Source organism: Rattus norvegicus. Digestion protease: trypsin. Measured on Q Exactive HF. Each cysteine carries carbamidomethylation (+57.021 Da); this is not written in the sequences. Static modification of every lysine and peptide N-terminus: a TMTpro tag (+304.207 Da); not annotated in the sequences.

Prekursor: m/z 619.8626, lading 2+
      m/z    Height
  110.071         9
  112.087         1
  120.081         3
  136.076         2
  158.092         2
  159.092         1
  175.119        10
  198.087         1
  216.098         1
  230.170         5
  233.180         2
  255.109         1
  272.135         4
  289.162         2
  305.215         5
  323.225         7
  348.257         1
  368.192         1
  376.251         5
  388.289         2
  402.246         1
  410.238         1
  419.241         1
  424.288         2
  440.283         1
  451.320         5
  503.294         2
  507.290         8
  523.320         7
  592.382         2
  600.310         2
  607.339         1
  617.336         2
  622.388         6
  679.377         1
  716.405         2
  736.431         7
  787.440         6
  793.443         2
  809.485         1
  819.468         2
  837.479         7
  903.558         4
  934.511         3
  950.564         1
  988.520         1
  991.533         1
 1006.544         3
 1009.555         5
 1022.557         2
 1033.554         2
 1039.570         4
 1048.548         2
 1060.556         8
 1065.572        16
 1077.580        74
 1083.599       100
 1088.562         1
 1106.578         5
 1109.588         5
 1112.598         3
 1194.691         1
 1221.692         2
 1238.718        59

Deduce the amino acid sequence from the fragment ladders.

Precursor at m/z 619.8626 and 2+, hence neutral mass 1237.711 Da.

Beginning at water plus a proton (19.018), read the y ions from the C-terminus:
y1 175.119: +156.101 = R
y2 289.162: +114.043 = N
y3 402.246: +113.084 = L/I
y4 503.294: +101.048 = T
y5 617.336: +114.042 = N
y6 716.405: +99.069 = V
y7 787.440: +71.035 = A
Beyond the last y ion, up to the whole peptide (MH+): 451.28 = F with the terminal +304.21

b series, read from the N-terminus, beginning at a proton (1.007):
b2 523.320: +522.313 = perhaps A + F, after taking off the terminal +304.21 (order unknown)
b3 622.388: +99.068 = V
b4 736.431: +114.043 = N
b5 837.479: +101.048 = T
b6 950.564: +113.085 = L/I
From: last b ion; to: whole peptide (MH+ - H2O); difference: 270.14 = perhaps N + R (order unknown)

Peptide matched to the spectrum: FAVNTINR, computed mass 1237.710 Da. Note that the steps do not separate L from I.

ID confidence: 0.99
Fragment ions: 175.119 is y1+, 289.162 is y2+, 402.246 is y3+, 503.294 is y4+, 617.336 is y5+, 716.405 is y6+, 787.440 is y7+, 523.320 is b2+, 622.388 is b3+, 736.431 is b4+, 837.479 is b5+, 950.564 is b6+, 158.092 is y1-NH3+, 272.135 is y2-NH3+, 600.310 is y5-NH3+, 819.468 is b5-H2O+, 424.288 is a1+, 809.485 is a5+, 1238.718 is p+, 112.087 is Imm-R-NH3, 120.081 is Imm-F, 305.215 is cleaved tag